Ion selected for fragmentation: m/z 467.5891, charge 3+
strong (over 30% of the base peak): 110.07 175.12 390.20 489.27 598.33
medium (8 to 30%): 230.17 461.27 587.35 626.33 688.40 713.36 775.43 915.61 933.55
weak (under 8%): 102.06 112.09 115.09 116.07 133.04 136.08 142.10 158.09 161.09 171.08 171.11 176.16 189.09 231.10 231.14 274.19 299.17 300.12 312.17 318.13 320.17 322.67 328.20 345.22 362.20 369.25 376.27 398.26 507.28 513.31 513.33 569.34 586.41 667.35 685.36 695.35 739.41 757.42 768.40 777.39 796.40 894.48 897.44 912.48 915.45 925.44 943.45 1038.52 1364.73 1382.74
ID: [+229.1629]-C[+57.0215]VHSTELAVR 99%
Modified residues: a TMT 6/10/11-plex tag on the N-terminus and carbamidomethylation on C1
Molecular formula: C56[13C]4H102N17[15N]O18S
Theoretical neutral mass: 1399.7445 Da
Explained intensity: 81%
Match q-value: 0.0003
Peaks accounted for:
m/z 110.07: H immonium
m/z 598.33: a3
m/z 489.27: b2
m/z 390.20: b1
m/z 175.12: y1
m/z 775.43: y7
m/z 626.33: b3
m/z 688.40: y6
m/z 461.27: a2
m/z 230.17: whole tag
m/z 587.35: y5
m/z 713.36: b4
m/z 345.22: y3
m/z 158.09: y1-NH3
m/z 943.45: b6
m/z 695.35: b4-H2O
m/z 796.40: b5-H2O
m/z 925.44: b6-H2O
m/z 362.20: a1
m/z 685.36: a4
m/z 328.20: y3-NH3
m/z 757.42: y7-H2O
m/z 171.08: internal-ST-H2O
m/z 894.48: y8-H2O
m/z 274.19: y2
m/z 102.06: E immonium
m/z 231.10: internal-TE
m/z 300.12: internal-STE-H2O
m/z 112.09: R-NH3 immonium
m/z 171.11: internal-AV
m/z 318.13: internal-STE
m/z 569.34: y5-H2O
m/z 161.09: internal-ST-CO
m/z 189.09: internal-ST
m/z 133.04: C(cam) immonium
m/z 1038.52: b7-H2O
m/z 912.48: y8
m/z 915.45: a6

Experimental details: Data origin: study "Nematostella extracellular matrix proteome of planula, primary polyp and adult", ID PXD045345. The biological material was derived from Nematostella vectensis. The sample: material: decellularized mesoglea (extracellular matrix). Digestion: trypsin. For these measurements the instrument was Q Exactive.